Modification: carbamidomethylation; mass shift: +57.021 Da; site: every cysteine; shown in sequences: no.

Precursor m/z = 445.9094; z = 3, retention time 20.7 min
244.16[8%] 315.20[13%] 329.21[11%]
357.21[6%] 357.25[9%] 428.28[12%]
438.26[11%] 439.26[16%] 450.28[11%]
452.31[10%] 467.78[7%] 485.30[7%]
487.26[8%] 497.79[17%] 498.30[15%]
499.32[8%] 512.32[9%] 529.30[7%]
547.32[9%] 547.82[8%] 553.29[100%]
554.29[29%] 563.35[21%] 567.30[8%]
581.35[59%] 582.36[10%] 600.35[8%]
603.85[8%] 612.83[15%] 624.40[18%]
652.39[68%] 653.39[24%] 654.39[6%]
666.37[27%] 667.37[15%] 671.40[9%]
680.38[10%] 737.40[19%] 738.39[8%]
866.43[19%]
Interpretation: ELVKEAIDKAGY (prob. 99%)
PTMs: none
Molecular formula: C60H98N14O20
Monoisotopic mass: 1334.7082 Da
Bonds covered: 8 of 11
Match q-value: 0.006
Protein: Gamma-enolase (ENO2, P09104)
Ions assigned: 553.29 = y_5; 652.39 = b_6-H2O; 581.35 = b_5-H2O; 554.29 = y_5 M+1; 666.37 = y_6; 653.39 = b_6-H2O M+1; 737.40 = y_7; 866.43 = y_8; 497.79 = y_9(2+); 667.37 = y_6 M+1; 438.26 = y_4; 452.31 = b_4-H2O; 547.32 = y_10(2+); 603.85 = y_11(2+); 738.39 = y_7 M+1

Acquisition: The sample originates from Homo sapiens. Experimental condition: material: neural retina; clinical group: healthy (no visual impairment). Digestion enzyme: chymotrypsin. Measurements were performed with timsTOF Pro 2 as the instrument. Fragment masses are of low resolution, good to about 0.5 m/z.